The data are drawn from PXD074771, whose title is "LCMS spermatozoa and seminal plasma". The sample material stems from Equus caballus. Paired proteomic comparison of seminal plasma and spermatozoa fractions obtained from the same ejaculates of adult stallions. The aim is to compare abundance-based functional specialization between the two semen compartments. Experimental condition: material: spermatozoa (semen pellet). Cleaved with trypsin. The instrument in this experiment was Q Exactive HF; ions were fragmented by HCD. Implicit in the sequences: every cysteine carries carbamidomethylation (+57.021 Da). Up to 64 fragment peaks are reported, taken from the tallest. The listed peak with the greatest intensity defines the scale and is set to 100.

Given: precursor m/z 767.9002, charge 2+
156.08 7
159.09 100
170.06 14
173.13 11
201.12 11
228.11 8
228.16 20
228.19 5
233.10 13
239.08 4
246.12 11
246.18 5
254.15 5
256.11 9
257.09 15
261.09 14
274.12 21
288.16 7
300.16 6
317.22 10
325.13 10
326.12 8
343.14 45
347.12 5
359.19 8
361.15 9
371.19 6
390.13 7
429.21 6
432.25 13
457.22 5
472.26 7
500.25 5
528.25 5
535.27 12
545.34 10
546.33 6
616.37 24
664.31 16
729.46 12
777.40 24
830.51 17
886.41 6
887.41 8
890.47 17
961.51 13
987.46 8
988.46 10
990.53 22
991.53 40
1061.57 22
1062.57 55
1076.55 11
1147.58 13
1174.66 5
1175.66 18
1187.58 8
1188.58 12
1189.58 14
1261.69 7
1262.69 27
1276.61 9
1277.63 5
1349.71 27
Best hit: WSSLACTIALDAVK, 99%
Modifications: only the fixed ones | Chemical formula: C68H111N17O21S | Bond coverage: 11 of 13 | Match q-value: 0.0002 | Neutral mass: 1533.786 Da
Fragment matches:
159.09  immonium W
246.12  a2
246.18  y2
256.11  b2-H2O
274.12  b2
288.16  int SSL
300.16  int ALD
317.22  y3
343.14  b3-H2O
359.19  int SSLA
361.15  b3
371.19  int ALDA
432.25  y4
545.34  y5
616.37  y6
729.46  y7
830.51  y8
990.53  y9
1061.57  y10
1174.66  y11
1261.69  y12